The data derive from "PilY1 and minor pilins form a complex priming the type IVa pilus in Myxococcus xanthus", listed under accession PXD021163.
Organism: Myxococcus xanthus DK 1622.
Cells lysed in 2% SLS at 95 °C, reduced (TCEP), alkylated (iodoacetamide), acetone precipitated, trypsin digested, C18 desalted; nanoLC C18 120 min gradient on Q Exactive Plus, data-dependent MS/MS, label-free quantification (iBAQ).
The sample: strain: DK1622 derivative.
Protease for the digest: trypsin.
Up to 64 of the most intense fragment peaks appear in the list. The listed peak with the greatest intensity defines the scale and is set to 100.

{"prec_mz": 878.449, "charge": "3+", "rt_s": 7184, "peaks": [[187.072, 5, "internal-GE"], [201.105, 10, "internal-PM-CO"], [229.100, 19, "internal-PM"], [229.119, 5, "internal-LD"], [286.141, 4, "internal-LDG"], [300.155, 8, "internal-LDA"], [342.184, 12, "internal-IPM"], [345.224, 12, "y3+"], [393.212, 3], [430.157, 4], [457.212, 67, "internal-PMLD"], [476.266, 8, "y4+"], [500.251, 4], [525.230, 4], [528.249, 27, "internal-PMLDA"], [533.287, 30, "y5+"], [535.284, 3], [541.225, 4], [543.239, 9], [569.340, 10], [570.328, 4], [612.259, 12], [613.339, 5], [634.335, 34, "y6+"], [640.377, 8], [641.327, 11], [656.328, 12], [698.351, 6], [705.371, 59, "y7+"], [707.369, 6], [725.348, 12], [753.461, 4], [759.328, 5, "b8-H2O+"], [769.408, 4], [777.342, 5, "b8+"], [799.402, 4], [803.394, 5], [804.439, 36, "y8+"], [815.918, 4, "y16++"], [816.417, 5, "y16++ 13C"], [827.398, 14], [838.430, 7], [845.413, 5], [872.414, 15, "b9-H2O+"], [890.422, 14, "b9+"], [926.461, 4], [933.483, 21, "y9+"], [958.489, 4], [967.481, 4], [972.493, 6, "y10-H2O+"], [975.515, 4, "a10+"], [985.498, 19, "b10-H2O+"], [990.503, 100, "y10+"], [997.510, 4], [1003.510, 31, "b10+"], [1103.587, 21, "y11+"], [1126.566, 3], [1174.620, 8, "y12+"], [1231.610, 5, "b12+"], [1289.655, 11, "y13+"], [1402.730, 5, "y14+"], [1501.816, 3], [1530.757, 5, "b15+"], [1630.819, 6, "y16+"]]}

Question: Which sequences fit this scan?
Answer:
  FSLDGGEALIPMLDALGEVATGMGLR, high

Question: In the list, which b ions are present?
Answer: b8, b9, b10, b12 and b15.

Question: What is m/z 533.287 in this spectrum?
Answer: mz=533.287; ion=y5+; description=the last 5 residues (GMGLR), charge 1+

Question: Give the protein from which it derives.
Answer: oxoglutarate dehydrogenase (succinyl-transferring) (sucA, Q1CZK3), residues 241 to 266.